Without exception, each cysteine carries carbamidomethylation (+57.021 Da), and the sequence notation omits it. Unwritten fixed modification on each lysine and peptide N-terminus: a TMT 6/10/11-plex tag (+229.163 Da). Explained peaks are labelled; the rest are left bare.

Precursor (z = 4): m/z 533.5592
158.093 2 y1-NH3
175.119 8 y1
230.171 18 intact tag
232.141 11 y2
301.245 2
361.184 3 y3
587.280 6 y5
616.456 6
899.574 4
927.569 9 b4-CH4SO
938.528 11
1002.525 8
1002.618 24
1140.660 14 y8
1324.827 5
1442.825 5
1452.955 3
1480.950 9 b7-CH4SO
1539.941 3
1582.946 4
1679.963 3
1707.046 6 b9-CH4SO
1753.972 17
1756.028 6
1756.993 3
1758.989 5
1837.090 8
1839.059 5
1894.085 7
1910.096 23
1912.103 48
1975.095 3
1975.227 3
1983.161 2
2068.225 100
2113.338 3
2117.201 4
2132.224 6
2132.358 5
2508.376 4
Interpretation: M[+15.9949]KQEPVKPEEGR
Match confidence: good, 90%
Modified residues: oxidation on M1; Formula: C84[13C]12H162N21[15N]3O27S; Monoisotopic mass: 2130.2076 Da; Precursor error: +0.1 ppm; Explained intensity: 21%; Bond coverage: 5 of 11; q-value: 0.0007; Stretches of unproven order: M1-E4, P5-K7, P8-E9

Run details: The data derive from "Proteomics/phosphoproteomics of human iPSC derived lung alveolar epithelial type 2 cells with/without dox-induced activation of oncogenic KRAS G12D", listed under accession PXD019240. The specimen is from Homo sapiens. The sample: strain: iPSC line with NKX2-1 GFP and SFTPC tdTomato reporters; material: iPSC-derived alveolar epithelial type 2 cells; genotype: doxycycline-inducible KRAS G12D in AAVS1; extract: whole proteome; tmt mix: doxycycline vs vehicle. enzyme=trypsin. Acquired on Q Exactive HF-X. Fragment peaks have been charge-reduced to 1+ wherever their charge could be determined.